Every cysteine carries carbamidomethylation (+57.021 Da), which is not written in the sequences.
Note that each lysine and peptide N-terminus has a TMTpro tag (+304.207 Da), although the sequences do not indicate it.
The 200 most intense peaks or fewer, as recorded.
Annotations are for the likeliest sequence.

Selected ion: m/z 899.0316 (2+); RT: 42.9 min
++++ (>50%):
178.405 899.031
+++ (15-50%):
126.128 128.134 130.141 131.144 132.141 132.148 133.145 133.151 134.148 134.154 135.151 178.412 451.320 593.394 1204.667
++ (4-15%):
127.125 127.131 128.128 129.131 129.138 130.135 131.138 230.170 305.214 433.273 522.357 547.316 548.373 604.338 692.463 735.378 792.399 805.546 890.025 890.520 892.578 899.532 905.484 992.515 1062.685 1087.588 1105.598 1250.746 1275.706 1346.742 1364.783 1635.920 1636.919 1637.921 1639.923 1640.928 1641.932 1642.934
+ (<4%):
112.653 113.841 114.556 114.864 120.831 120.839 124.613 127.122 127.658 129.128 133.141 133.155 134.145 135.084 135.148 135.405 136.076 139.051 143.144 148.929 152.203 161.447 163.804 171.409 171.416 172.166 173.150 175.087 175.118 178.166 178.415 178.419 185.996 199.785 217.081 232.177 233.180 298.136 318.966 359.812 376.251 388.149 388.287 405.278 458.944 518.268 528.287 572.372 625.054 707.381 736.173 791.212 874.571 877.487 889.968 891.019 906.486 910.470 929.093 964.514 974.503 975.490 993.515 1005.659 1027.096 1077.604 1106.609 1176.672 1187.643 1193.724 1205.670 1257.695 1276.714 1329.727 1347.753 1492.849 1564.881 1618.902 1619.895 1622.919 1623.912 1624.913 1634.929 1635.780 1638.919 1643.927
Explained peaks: 451.320 y1 | 522.357 y2 | 593.394 y3 | 692.463 y4 | 805.546 y5 | 892.578 y6 | 1005.659 y7 | 1062.685 y8 | 1193.724 y9 | 1250.746 y10 | 1364.783 y11 | 433.273 b1 | 547.316 b2 | 604.338 b3 | 735.378 b4 | 792.399 b5 | 905.484 b6 | 992.515 b7 | 1105.598 b8 | 1204.667 b9 | 1275.706 b10 | 1346.742 b11 | 874.571 y6-H2O | 974.503 b7-H2O | 975.490 b7-NH3 | 1087.588 b8-H2O | 1187.643 b9-NH3 | 1257.695 b10-H2O | 1329.727 b11-NH3 | 405.278 a1 | 707.381 a4 | 877.487 a6 | 964.514 a7 | 1077.604 a8 | 1176.672 a9 | 890.025 precursor-H2O^2 | 890.520 precursor-NH3^2 | 899.031 precursor^2 | 305.214 intact tag | 126.128 reporter ion | 127.122 reporter ion | 127.125 reporter ion | 127.131 reporter ion | 128.128 reporter ion | 128.134 reporter ion | 129.128 reporter ion | 129.131 reporter ion | 129.138 reporter ion | 130.135 reporter ion | 130.141 reporter ion | 131.138 reporter ion | 131.144 reporter ion | 132.141 reporter ion | 132.148 reporter ion | 133.141 reporter ion | 133.145 reporter ion | 133.151 reporter ion | 133.155 reporter ion | 134.145 reporter ion | 134.148 reporter ion | 134.154 reporter ion | 135.148 reporter ion | 135.151 reporter ion | 891.019 precursor-NH3^2 isotope | 899.532 precursor^2 isotope | 906.486 b6 isotope | 993.515 b7 isotope | 1106.609 b8 isotope | 1205.670 b9 isotope | 1276.714 b10 isotope | 1347.753 b11 isotope
Hits:
1. QNGMGLSIVAAK: firm
Mods: only the fixed ones
Molecular formula: C66[13C]14H139N17[15N]4O22S
Mass error: +0.6 ppm
Matched intensity: 72%
Bond coverage: 11 of 11
Source protein: Afadin (AFDN, P55196)
Organism: Homo sapiens
Observed mass: 1796.049 Da

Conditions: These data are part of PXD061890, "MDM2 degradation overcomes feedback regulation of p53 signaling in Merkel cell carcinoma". The sample originates from Homo sapiens. The digest was prepared with trypsin. Acquisition: HCD on Orbitrap Fusion Lumos.